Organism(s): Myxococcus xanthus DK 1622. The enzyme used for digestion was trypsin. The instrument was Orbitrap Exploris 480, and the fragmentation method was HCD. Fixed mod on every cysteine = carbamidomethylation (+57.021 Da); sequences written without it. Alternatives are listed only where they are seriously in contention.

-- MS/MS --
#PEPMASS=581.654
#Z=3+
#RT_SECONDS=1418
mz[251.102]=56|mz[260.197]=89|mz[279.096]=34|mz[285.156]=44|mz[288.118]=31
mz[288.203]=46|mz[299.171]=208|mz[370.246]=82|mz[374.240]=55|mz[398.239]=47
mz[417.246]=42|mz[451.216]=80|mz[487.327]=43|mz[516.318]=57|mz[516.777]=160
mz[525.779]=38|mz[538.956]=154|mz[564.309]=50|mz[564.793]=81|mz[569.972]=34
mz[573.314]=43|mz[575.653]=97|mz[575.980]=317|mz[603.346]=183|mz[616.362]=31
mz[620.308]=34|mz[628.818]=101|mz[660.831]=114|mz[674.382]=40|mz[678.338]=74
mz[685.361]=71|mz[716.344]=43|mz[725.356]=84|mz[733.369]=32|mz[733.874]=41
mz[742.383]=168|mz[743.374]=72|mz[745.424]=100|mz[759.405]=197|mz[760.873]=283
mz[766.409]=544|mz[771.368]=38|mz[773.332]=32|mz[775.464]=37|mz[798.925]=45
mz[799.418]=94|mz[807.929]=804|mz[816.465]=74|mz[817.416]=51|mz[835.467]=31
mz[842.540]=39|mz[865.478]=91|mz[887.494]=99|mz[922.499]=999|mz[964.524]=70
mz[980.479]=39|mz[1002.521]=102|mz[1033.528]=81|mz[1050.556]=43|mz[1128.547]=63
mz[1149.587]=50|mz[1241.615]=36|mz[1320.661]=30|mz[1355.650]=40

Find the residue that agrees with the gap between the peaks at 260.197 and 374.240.
For a gap of 114.043, the match is asparagine (N), with residue mass 114.043.

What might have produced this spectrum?
KPGMSREDLLEINLK
Posterior probability: 99%
Alternative assignments: nothing close

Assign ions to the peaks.
260.197 is y2, 374.240 is y3, 451.216 is b8^2, 487.327 is y4, 538.956 is y14^3, 575.653 is precursor-H2O^3, 575.980 is precursor-NH3^3, 616.362 is y5, 620.308 is b11-NH3^2, 628.818 is b11^2, 685.361 is b12^2, 733.369 is b13-H2O^2, 733.874 is b13-NH3^2, 742.383 is b13^2, 759.405 is y13^2, 798.925 is b14^2, 799.418 is y14-NH3^2, 807.929 is y14^2, 842.540 is y7
Probable co-eluting peptide: LQGVYSVERI [z=2] - 288.203 is y2, 299.171 is b3, 398.239 is b4, 417.246 is y3, 516.318 is y4, 603.346 is y5, 766.409 is y6, 865.478 is y7, 922.499 is y8, 1050.556 is y9